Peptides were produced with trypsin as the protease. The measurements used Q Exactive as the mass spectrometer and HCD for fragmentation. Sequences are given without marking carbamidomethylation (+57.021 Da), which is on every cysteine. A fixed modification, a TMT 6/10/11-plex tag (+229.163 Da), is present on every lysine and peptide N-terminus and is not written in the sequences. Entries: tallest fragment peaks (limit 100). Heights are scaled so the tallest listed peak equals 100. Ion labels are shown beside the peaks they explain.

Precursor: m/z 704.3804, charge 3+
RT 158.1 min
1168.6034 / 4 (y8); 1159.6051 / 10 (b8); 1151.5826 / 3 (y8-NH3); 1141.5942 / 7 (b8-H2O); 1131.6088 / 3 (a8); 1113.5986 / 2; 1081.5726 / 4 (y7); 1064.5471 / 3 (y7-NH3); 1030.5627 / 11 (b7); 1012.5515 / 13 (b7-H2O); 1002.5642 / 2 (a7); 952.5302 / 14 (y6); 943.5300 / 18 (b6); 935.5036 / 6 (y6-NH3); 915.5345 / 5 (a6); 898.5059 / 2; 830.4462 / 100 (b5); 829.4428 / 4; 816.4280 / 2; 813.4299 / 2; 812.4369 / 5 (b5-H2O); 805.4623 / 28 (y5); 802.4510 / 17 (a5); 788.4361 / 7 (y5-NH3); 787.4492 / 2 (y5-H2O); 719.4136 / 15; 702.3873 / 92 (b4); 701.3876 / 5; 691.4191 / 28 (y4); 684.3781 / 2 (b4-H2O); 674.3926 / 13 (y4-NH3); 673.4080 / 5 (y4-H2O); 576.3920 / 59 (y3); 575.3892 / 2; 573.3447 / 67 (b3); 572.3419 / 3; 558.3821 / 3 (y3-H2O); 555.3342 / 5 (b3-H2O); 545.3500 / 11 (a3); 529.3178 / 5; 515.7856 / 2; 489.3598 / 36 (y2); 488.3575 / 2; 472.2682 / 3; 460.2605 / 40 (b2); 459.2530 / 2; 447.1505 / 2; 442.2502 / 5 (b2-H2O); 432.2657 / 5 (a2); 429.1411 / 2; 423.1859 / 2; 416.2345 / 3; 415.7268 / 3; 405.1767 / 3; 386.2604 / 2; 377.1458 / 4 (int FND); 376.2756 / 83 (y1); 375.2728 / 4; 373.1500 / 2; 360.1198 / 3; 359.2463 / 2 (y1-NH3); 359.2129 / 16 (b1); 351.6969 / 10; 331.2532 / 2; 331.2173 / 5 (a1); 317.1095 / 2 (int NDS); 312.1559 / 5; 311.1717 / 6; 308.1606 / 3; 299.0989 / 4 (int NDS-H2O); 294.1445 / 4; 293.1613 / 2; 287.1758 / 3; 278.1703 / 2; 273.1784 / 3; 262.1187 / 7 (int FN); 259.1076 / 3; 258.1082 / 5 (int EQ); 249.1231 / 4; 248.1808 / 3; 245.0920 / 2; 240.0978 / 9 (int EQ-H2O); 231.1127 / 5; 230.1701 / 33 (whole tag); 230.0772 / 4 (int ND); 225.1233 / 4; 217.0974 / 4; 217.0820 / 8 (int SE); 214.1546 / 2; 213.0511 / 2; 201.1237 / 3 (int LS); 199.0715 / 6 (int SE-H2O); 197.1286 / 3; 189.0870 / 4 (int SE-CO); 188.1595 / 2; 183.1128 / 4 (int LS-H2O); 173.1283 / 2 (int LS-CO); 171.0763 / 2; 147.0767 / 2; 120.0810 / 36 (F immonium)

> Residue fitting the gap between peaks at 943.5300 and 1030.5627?
The spacing of 87.0327 matches serine (S), whose residue mass is 87.0320.

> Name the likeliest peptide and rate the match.
ETLEQLSEFNDSLK
Probability correct: 99%
Other contenders: none

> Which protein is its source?
Protein LZIC (LZIC, Q8WZA0), residues 48 to 61.

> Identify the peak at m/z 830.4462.
The signal at m/z 830.4462 is annotated b5: the first 5 residues (ETLEQ), charge 1+.